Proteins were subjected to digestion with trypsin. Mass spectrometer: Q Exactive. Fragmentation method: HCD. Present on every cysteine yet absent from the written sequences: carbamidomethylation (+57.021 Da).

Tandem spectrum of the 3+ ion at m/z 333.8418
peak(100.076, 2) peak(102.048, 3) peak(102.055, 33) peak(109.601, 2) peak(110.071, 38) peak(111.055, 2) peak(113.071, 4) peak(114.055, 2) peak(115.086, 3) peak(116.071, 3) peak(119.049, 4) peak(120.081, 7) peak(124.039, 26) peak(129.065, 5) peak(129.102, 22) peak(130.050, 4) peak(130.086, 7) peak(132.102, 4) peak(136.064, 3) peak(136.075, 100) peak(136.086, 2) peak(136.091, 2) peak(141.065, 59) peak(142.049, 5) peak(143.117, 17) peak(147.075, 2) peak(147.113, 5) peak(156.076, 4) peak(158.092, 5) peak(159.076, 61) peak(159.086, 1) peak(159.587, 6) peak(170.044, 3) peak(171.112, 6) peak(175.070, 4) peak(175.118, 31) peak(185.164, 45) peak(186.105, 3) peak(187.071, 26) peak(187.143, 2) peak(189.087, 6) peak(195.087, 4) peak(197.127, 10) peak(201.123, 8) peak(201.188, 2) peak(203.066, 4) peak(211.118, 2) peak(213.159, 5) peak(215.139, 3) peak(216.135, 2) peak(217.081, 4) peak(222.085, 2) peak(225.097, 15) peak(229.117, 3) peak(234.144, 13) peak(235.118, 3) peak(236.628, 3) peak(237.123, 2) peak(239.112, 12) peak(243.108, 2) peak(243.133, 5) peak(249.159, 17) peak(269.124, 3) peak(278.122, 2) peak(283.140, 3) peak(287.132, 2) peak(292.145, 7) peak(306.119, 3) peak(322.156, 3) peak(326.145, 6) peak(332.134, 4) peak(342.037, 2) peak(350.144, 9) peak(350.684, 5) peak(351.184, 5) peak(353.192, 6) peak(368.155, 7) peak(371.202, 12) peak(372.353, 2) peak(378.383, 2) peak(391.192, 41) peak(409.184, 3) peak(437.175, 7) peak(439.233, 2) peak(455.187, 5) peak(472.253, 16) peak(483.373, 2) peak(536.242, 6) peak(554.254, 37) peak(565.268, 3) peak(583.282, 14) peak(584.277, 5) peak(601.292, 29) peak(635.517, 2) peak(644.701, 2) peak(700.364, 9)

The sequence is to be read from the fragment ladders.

The neutral mass of the precursor (m/z 333.8418, 3+) is 998.504 Da.

From a start of water plus a proton (19.018), the y ions read from the C-terminal end:
y1 147.113: +128.095 = K
y2 234.144: +87.031 = S
y3 371.202: +137.058 = H
y4 472.253: +101.051 = T
y5 601.292: +129.039 = E
y6 700.364: +99.072 = V
Difference between MH+ and the last y ion: 299.15 = a gap, perhaps L/I + W

Sequence with mass gaps: [299.15 Da]VETHSK.

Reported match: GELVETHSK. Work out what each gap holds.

299.15: GEL, 299.148 by calculation
The whole peptide comes to 998.503 Da, against 998.504 measured.

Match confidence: secure
What each peak is:
| m/z | ion |
|---|---|
| 102.055 | E immonium |
| 110.071 | H immonium |
| 129.102 | y1-H2O |
| 130.086 | y1-NH3 |
| 147.113 | y1 |
| 159.076 | a2 |
| 186.105 | y3 2+ |
| 187.071 | b2 |
| 216.135 | y2-H2O |
| 234.144 | y2 |
| 236.628 | y4 2+ |
| 292.145 | y5-H2O 2+ |
| 326.145 | int. THS |
| 350.144 | int. ETH-H2O |
| 350.684 | y6 2+ |
| 353.192 | y3-H2O |
| 368.155 | int. ETH |
| 371.202 | y3 |
| 455.187 | int. ETHS |
| 472.253 | y4 |
| 583.282 | y5-H2O |
| 601.292 | y5 |
| 700.364 | y6 |